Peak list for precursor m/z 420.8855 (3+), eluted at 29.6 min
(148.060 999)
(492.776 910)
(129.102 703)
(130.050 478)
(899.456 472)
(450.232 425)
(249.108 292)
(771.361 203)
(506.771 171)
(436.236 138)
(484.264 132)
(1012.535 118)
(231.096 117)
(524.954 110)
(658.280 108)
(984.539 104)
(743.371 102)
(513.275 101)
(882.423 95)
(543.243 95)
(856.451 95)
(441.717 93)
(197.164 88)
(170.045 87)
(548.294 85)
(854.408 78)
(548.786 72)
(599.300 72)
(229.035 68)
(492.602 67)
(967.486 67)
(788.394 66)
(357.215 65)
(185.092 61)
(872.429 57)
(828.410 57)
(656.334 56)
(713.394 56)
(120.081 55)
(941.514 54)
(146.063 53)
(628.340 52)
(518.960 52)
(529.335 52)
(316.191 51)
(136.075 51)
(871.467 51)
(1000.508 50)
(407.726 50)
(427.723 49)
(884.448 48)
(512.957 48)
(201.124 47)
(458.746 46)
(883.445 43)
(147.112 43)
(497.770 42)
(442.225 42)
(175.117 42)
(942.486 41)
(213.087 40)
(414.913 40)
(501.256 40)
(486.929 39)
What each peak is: y(1) +E (148.060); y(2) +T (249.108); b(3) +KLD (357.215); b(8) (899.456); b(8) 2+ (450.232); b(9) +I (1012.535); b(9) 2+ (506.771); y(1)-H2O (130.050); y(2)-H2O (231.096); b(8)-NH3 (882.423); b(8)-NH3 2+ (441.717); b(9)-H2O 2+ (497.770); b(10)-H2O 2+ (548.294); b(10)-NH3 2+ (548.786); a(8) (871.467); a(9) (984.539)
Interpretation: KLDEREAGITE
Confidence: fairly confident
Formula: C52H89N15O21
Bond coverage: 4 of 10
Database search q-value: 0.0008
From protein: Triosephosphate isomerase (TPI1, P60174)
Residues: 131-141
Observed mass: 1259.635 Da
Order not fixed by the main ion series: K1-D3, E4-G8

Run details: Species of origin: Homo sapiens. The sample: material: frontal cortex; clinical group: Alzheimer's disease. Digest: Lys-N. Instrument: Orbitrap Eclipse (fragmentation by HCD).